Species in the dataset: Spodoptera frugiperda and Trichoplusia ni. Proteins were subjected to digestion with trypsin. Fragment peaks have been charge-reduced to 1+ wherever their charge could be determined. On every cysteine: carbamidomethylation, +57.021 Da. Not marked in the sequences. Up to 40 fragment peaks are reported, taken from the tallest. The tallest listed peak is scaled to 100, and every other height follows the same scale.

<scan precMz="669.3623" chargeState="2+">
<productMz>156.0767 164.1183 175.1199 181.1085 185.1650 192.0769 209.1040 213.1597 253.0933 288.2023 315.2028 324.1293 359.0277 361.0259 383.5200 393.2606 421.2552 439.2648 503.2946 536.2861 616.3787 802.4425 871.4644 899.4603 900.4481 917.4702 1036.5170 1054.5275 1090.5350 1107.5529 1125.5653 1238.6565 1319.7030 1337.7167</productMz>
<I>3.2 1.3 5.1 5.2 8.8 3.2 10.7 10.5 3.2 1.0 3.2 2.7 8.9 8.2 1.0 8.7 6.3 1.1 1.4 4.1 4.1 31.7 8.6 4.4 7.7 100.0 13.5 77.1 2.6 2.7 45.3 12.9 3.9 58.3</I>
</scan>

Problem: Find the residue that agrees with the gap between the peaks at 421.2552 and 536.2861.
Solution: The residue matching the gap of 115.0309 is asparagine (N) with deamidation, residue mass 115.0269.

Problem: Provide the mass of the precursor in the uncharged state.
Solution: 1336.710 Da, where the mass equals 2 times (m/z − 1.00728).

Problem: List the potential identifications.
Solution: VLAHN[+0.9840]GEINTLR
Posterior probability: 99%

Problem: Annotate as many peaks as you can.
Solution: {"y(1)": 175.12, "y(2)": 288.20, "y(4)": 503.29, "y(5)": 616.38, "y(7)": 802.44, "y(8)": 917.47, "y(9)": 1054.53, "y(10)": 1125.57, "y(11)": 1238.66, "b(2)": 213.16, "b(4)": 421.26, "b(5)": 536.29, "y(8)-H2O": 899.46, "y(8)-NH3": 900.45, "y(9)-H2O": 1036.52, "y(10)-H2O": 1107.55, "a(2)": 185.17, "a(4)": 393.26, "precursor": 1337.72, "internal AH-CO": 181.11, "internal AH": 209.10, "internal HN[+0.9840]": 253.09, "internal AHN[+0.9840]": 324.13}

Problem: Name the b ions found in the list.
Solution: b2, b4 and b5.

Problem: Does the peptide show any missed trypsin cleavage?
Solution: No, none.

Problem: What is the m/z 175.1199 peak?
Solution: Ion: y(1). m/z: 175.1199. Corresponds to the last residue (R), charge 1+.